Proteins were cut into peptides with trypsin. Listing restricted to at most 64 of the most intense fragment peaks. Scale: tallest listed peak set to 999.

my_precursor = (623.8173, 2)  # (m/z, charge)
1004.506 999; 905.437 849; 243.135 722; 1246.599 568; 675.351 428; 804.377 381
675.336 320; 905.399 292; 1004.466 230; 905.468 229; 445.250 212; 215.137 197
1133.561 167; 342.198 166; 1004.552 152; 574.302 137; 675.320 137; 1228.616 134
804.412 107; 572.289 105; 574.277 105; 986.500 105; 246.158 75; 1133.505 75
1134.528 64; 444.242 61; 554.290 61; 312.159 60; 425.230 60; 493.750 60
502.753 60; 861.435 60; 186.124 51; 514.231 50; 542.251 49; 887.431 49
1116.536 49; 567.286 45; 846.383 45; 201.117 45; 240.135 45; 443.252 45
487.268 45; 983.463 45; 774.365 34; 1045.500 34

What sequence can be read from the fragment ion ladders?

The precursor m/z of 623.8173 at charge 2+ translates to a neutral mass of 1245.620 Da.

y series read C-terminus first; origin at water plus a proton (19.018):
y2 246.158: +227.140 = maybe A + R, or L/I + N, or Q + V; order not shown
y4 445.250: +199.092 = maybe A + Q; order not shown
y5 574.302: +129.052 = E
y6 675.336: +101.034 = T
y7 804.377: +129.041 = E
y8 905.437: +101.060 = T
y9 1004.506: +99.069 = V
y10 1133.561: +129.055 = E
Spacing between the final y ion and MH+: 113.07 = L/I

b ladder, starting at 1.007 for a proton, read from the N-terminus:
b2 243.135: +242.128 = maybe E + L/I, or K + N; order not shown
b3 342.198: +99.063 = V
b4 443.252: +101.054 = T
b5 572.289: +129.037 = E

Reading, N- to C-terminus: LEVTETE<199.092><227.140> (unresolved stretches are given as masses). L stands for leucine or isoleucine, which have the same mass.

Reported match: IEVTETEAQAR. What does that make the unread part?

199.092 Da is AQ, whose residues add up to 199.096.
227.140 Da is AR, whose residues add up to 227.138.
Calculated mass 1245.620 Da; observed 1245.620 Da.

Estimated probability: 0.99
Peak annotations: 246.158 [y2], 445.250 [y4], 574.302 [y5], 675.336 [y6], 804.377 [y7], 905.437 [y8], 1004.506 [y9], 502.753 [y9++], 1133.561 [y10], 567.286 [y10++], 243.135 [b2], 342.198 [b3], 443.252 [b4], 572.289 [b5], 887.431 [y8-H2O], 986.500 [y9-H2O], 493.750 [y9-H2O++], 1116.536 [y10-NH3], 554.290 [b5-H2O], 983.463 [b9-H2O], 215.137 [a2]